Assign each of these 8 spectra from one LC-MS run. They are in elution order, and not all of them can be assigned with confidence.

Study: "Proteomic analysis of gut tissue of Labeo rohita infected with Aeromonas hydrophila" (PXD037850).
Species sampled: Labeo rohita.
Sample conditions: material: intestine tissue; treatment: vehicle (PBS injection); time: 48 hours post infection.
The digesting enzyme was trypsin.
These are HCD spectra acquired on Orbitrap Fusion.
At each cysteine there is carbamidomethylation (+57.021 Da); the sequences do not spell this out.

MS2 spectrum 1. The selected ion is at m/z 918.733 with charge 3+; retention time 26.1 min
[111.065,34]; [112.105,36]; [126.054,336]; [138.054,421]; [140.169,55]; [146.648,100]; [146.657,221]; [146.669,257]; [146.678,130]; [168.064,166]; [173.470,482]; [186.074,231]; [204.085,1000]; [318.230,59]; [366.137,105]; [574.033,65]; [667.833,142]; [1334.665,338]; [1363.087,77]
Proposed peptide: unidentified
Measured neutral mass: 2753.177 Da

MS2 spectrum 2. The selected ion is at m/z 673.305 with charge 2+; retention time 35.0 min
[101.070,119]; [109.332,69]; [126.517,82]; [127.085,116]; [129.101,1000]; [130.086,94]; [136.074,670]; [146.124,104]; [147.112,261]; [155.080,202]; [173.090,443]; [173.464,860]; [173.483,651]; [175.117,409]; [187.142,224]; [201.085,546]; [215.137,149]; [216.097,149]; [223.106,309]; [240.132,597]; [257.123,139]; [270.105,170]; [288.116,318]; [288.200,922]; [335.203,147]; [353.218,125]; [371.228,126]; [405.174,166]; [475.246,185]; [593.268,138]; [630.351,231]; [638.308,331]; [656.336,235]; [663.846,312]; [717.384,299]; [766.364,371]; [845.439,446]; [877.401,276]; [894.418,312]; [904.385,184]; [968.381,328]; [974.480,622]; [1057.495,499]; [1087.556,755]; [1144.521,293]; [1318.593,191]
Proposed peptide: no confident match
Measured neutral mass: 1344.595 Da

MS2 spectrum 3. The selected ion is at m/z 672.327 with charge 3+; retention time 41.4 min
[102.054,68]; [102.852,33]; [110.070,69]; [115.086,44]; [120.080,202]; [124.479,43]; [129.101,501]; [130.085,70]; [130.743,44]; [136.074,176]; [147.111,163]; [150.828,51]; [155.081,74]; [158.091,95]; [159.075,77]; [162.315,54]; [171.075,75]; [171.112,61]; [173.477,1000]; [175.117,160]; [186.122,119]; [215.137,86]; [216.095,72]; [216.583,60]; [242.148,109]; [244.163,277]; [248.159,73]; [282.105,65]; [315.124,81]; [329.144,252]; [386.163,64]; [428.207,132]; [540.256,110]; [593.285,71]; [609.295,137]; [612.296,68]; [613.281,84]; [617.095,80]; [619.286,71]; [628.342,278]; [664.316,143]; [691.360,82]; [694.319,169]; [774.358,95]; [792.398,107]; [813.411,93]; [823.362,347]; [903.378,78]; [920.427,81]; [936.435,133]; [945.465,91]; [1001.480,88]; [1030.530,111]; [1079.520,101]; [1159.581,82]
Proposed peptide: KKMEQEASFLESTEETK [probable, 90%]
Elemental formula: C85H139N21O33S
Measured neutral mass: 2013.959 Da
Labelled peaks: 102.054 Imm-E | 120.080 Imm-F | 129.101 b2^2+ | 130.085 y1-NH3 | 147.111 y1 | 248.159 y2 | 329.144 int QEA | 540.256 b9^2+ | 612.296 y11-H2O^2+ | 694.319 y6 | 774.358 b6 | 823.362 y7 | 936.435 y8 | 1079.520 b9

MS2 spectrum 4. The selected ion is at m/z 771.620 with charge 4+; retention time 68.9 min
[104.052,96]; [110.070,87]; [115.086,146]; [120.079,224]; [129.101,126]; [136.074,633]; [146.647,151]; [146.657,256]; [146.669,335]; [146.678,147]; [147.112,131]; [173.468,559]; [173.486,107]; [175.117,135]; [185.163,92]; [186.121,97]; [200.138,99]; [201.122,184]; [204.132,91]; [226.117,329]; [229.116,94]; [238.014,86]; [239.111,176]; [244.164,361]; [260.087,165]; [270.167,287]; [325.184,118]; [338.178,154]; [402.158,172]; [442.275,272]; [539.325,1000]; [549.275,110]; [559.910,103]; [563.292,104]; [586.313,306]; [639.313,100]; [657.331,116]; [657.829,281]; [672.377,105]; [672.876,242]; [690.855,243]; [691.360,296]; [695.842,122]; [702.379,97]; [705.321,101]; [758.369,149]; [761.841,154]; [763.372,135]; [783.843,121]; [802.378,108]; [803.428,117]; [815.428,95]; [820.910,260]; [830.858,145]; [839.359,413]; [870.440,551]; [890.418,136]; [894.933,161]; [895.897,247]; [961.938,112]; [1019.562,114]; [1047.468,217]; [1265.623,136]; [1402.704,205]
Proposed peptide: unidentified
Measured neutral mass: 3082.451 Da

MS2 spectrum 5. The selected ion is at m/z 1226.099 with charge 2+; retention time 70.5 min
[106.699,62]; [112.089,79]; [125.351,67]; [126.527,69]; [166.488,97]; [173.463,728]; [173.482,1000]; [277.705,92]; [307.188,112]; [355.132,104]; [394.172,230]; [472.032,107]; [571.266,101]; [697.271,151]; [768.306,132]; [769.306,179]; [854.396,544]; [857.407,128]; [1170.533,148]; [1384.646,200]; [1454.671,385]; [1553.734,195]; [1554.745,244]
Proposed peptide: unassigned
Measured neutral mass: 2450.183 Da

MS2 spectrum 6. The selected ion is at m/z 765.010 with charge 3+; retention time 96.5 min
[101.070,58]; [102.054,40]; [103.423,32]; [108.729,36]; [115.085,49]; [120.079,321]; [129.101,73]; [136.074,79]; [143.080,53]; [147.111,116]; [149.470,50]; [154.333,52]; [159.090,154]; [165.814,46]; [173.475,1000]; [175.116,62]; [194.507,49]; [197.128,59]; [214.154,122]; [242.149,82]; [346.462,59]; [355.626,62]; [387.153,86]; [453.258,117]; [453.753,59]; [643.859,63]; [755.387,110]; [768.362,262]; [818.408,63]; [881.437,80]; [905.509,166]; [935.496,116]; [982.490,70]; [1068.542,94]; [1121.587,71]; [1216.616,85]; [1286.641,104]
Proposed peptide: unassigned
Measured neutral mass: 2292.008 Da

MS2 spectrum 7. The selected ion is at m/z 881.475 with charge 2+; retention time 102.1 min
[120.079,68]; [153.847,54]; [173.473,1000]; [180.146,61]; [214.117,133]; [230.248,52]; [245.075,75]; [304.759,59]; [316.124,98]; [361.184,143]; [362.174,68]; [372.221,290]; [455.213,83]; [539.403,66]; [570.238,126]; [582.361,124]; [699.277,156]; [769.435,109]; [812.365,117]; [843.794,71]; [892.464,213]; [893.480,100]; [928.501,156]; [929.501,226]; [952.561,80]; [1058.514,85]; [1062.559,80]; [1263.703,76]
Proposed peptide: no confident match
Measured neutral mass: 1760.935 Da

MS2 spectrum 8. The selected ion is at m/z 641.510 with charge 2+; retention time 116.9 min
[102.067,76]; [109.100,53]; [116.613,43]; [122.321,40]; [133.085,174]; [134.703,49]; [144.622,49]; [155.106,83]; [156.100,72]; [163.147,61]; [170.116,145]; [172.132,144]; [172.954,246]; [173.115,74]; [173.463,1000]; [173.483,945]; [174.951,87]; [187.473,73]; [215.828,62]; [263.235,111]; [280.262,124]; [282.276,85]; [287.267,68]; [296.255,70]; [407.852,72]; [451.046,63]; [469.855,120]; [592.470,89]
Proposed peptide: unassigned
Measured neutral mass: 1281.005 Da